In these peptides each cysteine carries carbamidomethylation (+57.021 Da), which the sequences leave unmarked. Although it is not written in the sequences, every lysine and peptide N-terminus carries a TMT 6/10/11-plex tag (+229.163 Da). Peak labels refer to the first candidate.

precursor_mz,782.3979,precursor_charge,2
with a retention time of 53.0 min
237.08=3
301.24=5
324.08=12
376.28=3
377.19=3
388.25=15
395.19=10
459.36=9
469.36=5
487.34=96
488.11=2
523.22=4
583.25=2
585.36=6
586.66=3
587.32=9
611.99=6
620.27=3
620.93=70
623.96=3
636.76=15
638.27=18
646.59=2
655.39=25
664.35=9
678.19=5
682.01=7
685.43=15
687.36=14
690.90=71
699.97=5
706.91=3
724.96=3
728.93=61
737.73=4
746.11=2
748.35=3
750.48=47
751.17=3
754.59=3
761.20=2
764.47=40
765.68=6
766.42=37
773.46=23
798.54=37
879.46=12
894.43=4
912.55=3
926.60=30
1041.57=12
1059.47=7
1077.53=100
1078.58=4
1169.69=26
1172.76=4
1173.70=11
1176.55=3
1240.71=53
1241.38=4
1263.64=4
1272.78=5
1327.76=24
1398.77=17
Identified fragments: 1077.53 is y10, 487.34 is b3, 1240.71 is b10, 766.42 is y7, 798.54 is b6, 926.60 is b7, 1169.69 is b9, 1327.76 is b11, 773.46 is p-H2O 2+, 638.27 is y6, 1398.77 is b12, 685.43 is b5, 388.25 is b2, 1041.57 is b8, 324.08 is y3, 879.46 is y8, 395.19 is y4, 459.36 is a3, 1059.47 is y10-H2O, 469.36 is b3-H2O, 301.24 is b1, 1078.58 is y10 13C, 523.22 is y5, 1263.64 is y12, 377.19 is y4-H2O, 748.35 is y7-H2O, 237.08 is y2, 620.27 is y6-H2O, 1176.55 is y11
Putative IDs: {"ASVPTIQDQASAM[Oxidation]": "very strong, 99%"}
Mods: oxidation on M13; Elemental formula: C62[13C]4H111N16[15N]O24S; Error: -0.0 ppm; Intensity explained: 56%; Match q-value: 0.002; Source protein: Talin-1 (TLN1, Q9Y490); Organism: Homo sapiens; Cleavage: one end was not made by the enzyme

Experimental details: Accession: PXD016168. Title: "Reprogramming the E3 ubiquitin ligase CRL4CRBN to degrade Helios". Origin (species): Homo sapiens. The digest was prepared with trypsin. Fragment spectra were generated by CID and measured on Orbitrap Fusion Lumos. Expect fragment mass errors of up to 0.5 m/z.